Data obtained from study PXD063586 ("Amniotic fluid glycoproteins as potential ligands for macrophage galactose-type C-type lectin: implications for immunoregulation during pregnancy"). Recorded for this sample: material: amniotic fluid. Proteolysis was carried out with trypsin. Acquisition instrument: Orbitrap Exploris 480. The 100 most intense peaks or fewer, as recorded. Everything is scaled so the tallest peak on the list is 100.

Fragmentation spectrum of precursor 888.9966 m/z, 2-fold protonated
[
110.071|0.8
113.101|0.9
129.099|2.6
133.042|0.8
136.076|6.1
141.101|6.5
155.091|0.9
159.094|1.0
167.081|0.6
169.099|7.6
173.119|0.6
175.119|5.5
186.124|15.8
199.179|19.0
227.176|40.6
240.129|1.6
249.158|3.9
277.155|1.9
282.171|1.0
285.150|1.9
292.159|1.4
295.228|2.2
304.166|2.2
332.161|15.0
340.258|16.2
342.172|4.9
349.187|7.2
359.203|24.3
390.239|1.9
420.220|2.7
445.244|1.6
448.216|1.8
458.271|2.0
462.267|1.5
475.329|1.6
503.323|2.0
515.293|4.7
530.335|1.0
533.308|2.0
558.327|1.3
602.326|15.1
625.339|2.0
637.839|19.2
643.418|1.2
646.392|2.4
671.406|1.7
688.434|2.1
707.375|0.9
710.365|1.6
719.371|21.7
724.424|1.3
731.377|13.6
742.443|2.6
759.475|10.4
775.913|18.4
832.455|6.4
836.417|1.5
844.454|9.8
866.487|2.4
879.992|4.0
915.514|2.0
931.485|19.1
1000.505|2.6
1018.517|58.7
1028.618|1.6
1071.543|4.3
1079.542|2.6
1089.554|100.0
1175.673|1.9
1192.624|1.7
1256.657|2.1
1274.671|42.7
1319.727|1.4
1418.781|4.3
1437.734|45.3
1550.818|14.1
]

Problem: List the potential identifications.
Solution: LLIYK(+57.02)ASSLESGVPSR [good, 90%]

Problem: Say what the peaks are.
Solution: immonium Y (136.076); y1+ (175.119); a2+ (199.179); b2+ (227.176); internal IY-CO (249.158); internal IY (277.155); b3+ (340.258); internal YK(+57.02) (349.187); y3+ (359.203); internal LIY (390.239); y4+ (458.271); a4+ (475.329); b4+ (503.323); y5+ (515.293); internal IYK(+57.02)A (533.308); y6+ (602.326); y12++ (637.839); b5-NH3+ (671.406); b5+ (688.434); y13-H2O++ (710.365); y13++ (719.371); b6-NH3+ (742.443); b6+ (759.475); y14++ (775.913); y15++ (832.455); y8+ (844.454); parent-H2O++ (879.992); y9+ (931.485); y10-H2O+ (1000.505); y10+ (1018.517); b9-H2O+ (1028.618); y11-H2O+ (1071.543); y11+ (1089.554); b10+ (1175.673); y12-H2O+ (1256.657); y12+ (1274.671); b12+ (1319.727); b13+ (1418.781); y13+ (1437.734); y14+ (1550.818)

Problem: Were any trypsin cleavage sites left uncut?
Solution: Missed cleavages: none.